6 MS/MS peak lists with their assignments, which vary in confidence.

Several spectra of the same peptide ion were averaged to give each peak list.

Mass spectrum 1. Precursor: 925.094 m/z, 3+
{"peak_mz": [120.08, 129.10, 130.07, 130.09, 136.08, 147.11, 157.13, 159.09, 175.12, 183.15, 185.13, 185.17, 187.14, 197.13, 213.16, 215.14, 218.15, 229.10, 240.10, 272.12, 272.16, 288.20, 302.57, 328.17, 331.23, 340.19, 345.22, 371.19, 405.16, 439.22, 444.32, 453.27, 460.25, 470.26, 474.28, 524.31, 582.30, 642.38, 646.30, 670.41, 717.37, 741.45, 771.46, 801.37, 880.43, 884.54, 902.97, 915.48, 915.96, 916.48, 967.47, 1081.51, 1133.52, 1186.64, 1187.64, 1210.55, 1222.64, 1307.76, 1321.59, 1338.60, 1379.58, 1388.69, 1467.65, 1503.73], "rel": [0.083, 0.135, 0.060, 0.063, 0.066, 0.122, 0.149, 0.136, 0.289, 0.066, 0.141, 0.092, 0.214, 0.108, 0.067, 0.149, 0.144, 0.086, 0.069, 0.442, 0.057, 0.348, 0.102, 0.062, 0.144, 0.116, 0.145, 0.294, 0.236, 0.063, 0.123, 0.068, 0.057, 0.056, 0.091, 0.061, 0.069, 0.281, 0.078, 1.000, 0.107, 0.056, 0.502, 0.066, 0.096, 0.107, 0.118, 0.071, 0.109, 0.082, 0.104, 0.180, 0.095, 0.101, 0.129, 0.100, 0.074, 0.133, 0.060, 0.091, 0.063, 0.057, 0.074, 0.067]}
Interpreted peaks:
175.12	y1
288.20	y2
474.28	y3
717.37	y5
880.43	y6
967.47	y7
1081.51	y8
1210.55	y9
185.13	b2
272.16	b3
1321.59	y10-18
157.13	a2
328.17	internal PMV
120.08	Imm-F
136.08	Imm-Y
159.09	Imm-W
Potential peptides: {"ALSPMVSEFETIEQ[+0.9840]ENSYNEWLR": "fair", "ALSPMVSEFETIEQEN[+0.9840]SYNEWLR": "speculative"}

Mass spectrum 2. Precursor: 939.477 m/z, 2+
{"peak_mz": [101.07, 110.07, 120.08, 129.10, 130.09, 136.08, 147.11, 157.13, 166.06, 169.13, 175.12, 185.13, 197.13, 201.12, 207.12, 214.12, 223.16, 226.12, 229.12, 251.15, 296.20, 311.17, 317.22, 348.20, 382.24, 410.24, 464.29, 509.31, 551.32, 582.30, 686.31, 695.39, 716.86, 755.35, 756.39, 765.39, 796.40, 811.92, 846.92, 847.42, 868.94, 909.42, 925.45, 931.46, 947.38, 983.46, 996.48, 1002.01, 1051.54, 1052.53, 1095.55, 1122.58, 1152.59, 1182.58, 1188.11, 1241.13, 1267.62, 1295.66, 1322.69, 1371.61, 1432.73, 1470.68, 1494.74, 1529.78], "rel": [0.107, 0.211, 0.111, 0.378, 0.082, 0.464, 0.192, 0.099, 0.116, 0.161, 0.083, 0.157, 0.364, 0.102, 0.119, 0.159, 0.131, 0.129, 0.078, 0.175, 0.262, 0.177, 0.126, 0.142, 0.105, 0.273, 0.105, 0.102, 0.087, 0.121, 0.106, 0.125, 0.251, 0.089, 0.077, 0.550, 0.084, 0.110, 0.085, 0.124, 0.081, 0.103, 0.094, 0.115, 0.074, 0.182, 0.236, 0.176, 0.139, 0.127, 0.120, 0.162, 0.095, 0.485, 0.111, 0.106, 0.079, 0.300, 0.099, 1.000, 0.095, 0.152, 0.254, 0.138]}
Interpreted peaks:
147.11	y1
317.22	y3
464.29	y4
551.32	y5
185.13	b2
582.30	b5
695.39	b6
129.10	y1-18
130.09	y1-17
157.13	a2
348.20	internal PHL
110.07	Imm-H
120.08	Imm-F
136.08	Imm-Y
Potential peptides: {"ALYPHLSVAEN[+0.9840]MSFGLK": "firm"}
Calculated mass: 1876.9393 Da | Share of listed intensity explained: 22%

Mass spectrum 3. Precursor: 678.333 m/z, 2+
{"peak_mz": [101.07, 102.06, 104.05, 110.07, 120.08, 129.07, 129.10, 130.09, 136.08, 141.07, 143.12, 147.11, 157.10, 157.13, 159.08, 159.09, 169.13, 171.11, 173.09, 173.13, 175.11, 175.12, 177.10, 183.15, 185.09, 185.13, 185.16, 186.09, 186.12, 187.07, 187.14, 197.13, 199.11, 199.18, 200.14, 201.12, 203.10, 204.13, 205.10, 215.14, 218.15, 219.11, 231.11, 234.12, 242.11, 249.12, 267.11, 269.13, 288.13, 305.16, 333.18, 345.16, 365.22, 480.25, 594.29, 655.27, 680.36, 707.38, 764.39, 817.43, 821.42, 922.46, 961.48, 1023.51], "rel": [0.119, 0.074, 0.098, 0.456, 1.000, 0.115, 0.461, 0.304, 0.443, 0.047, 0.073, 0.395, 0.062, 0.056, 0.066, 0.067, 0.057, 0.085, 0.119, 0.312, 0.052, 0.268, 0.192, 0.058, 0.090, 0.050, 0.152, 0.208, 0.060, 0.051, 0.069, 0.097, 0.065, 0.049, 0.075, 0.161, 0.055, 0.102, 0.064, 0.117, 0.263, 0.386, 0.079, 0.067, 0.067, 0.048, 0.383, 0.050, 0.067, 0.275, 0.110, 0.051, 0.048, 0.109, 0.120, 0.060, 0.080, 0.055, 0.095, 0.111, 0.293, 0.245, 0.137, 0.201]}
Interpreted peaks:
147.11	y1
218.15	y2
333.18	y3
480.25	y4
594.29	y5
707.38	y6
764.39	y7
821.42	y8
922.46	y9
129.07	b2
186.09	b3
129.10	y1-18
130.09	y1-17
200.14	y2-18
201.12	y2-17
101.07	a2
120.08	Imm-F
Potential peptides: {"AGGFTTGGLNFDAK": "firm"}
Calculated mass: 1354.6517 Da | Share of listed intensity explained: 42%

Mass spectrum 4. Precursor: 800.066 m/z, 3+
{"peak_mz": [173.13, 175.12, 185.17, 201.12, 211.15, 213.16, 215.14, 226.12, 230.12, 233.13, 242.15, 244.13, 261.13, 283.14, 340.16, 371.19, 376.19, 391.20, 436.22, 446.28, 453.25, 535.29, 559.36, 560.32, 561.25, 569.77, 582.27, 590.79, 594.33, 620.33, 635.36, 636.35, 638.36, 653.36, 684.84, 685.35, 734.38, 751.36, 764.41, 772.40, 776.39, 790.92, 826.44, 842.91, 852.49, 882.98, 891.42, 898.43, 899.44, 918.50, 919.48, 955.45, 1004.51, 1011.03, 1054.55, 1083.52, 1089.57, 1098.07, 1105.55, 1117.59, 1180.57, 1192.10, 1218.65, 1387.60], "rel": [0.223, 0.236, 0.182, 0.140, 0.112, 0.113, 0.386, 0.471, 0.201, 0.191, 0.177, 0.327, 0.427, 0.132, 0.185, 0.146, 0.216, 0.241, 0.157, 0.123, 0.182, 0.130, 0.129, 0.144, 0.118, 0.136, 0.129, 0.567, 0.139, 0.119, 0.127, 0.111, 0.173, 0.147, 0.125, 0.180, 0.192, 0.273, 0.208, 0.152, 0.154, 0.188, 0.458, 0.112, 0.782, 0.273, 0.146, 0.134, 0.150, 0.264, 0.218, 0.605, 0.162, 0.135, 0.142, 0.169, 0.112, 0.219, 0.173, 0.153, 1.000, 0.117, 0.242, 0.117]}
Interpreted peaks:
175.12	y1
436.22	y4
535.29	y5
751.36	y7
376.19	y7^2
898.43	y8
955.45	y9
1083.52	y10
1180.57	y11
590.79	y11^2
776.39	y20^3
620.33	b5
919.48	b8
1105.55	b9
1218.65	b10
582.27	y11-17^2
283.14	internal PQG
899.44	y8 isotope
Potential peptides: {"AKFSWTPTWLPQGFSEVSSSR": "firm"}
Calculated mass: 2397.1753 Da | Share of listed intensity explained: 34%

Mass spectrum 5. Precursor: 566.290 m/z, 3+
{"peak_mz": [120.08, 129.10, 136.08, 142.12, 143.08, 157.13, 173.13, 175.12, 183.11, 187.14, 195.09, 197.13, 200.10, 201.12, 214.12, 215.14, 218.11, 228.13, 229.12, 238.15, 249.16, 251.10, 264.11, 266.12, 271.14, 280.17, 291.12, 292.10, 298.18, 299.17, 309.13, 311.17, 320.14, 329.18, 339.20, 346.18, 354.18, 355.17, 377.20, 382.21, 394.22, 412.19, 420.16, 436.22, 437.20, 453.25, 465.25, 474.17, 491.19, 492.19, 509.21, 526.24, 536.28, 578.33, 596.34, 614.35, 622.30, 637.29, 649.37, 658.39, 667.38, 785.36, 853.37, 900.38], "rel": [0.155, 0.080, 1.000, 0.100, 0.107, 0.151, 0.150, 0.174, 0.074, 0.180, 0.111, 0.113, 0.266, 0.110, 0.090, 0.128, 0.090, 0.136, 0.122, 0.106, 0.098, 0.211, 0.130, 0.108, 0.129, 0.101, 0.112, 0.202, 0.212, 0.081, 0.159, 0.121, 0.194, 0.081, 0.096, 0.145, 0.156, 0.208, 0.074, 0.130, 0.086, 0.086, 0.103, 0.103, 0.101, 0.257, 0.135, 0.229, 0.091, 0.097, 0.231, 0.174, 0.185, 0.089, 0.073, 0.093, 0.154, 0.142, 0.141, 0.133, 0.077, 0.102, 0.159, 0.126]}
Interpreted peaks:
175.12	y1
637.29	y5
853.37	y7
143.08	b2
214.12	b3
120.08	Imm-F
136.08	Imm-Y
Potential peptides: {"AAALALGYLSEAEFDR": "good"}
Calculated mass: 1695.8468 Da | Share of listed intensity explained: 20%

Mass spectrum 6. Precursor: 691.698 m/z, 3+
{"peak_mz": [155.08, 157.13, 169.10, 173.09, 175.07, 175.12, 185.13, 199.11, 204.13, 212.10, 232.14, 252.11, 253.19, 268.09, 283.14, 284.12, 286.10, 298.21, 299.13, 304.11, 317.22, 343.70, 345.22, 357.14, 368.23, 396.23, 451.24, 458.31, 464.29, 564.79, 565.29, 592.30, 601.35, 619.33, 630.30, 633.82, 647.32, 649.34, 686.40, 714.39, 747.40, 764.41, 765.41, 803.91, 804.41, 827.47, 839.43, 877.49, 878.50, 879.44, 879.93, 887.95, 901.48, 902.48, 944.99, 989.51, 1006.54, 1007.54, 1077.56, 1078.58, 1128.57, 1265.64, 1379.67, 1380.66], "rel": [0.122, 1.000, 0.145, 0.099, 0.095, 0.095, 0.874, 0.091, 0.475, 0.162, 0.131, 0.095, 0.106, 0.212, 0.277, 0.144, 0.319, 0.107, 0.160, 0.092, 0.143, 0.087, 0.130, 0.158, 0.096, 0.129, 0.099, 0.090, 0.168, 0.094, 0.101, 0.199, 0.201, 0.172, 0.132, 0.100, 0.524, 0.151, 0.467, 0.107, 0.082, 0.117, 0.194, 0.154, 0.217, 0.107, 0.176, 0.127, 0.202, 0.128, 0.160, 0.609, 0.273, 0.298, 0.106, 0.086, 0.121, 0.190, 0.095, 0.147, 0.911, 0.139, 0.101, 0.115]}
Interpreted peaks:
175.12	y1
232.14	y2
345.22	y3
458.31	y4
686.40	y6
343.70	y6^2
902.48	y8
1128.57	y10
564.79	y10^2
1265.64	y11
1380.66	y12
944.99	y17^2
185.13	b2
298.21	b3
879.44	y16-18^2
879.93	y16-17^2
157.13	a2
169.10	internal PA
283.14	internal PAN
396.23	internal IPAN
565.29	y10^2 isotope
Potential peptides: {"AIIPANIN[+0.9840]HPESEPMIIGR": "fair", "AIIPAN[+0.9840]INHPESEPMIIGR": "speculative"}

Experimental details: Taxonomy: Escherichia coli. Method used for fragmentation: HCD.